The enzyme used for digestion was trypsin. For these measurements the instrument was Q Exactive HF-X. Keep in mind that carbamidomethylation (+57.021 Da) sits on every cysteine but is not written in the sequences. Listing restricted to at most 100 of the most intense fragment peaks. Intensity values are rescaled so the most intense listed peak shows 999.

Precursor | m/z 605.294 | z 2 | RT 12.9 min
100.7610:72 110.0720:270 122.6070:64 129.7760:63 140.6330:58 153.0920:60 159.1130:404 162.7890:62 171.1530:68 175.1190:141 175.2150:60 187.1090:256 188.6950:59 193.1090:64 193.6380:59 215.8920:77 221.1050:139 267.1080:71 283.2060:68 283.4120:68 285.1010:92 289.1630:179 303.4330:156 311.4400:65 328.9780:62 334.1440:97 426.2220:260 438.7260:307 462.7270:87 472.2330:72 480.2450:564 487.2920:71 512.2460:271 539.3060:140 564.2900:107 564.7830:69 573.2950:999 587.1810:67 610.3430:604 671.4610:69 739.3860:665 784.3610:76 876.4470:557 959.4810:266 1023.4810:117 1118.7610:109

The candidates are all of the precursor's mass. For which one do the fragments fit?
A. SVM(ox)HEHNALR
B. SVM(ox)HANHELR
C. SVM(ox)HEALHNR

Best fit: C

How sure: 99%
What each peak is: immonium H 110.0720; a2 159.1130; y1 175.1190; b2 187.1090; int(HE) 267.1080; int(M(ox)H) 285.1010; y2 289.1630; b3 334.1440; y3 426.2220; y7 2+ 438.7260; y8-CH4SO 2+ 480.2450; y8 2+ 512.2460; y4 539.3060; precursor-CH4SO 2+ 573.2950; y5 610.3430; y6 739.3860; b7 784.3610; y7 876.4470; y8-CH4SO 959.4810; y8 1023.4810